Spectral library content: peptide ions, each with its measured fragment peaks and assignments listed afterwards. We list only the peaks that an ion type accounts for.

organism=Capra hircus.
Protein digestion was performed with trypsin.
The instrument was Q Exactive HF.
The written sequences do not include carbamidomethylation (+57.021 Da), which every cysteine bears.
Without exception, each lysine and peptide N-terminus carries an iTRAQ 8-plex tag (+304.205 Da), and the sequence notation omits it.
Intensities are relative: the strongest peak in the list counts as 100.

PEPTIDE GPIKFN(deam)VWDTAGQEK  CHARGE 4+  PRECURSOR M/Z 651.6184
BEGIN PEAKS
101.071   21.8 (imm Q)
102.055   19.3 (imm E)
159.090   44.1 (imm W)
305.209   55.7 (tag ion)
345.706   11.8 (y3-H2O++)
362.229   48.0 (b1)
451.315   100.0 (y1)
502.836   56.2 (b4++)
562.353   35.9 (y2-H2O)
572.368   10.9 (b3)
576.372   23.8 (b5++)
580.359   52.0 (y2)
633.882   76.4 (b6++)
683.418   61.5 (b7++)
765.441   15.7 (y4)
833.959   16.7 (b9++)
END PEAKS
Estimated confidence: almost certain, 98%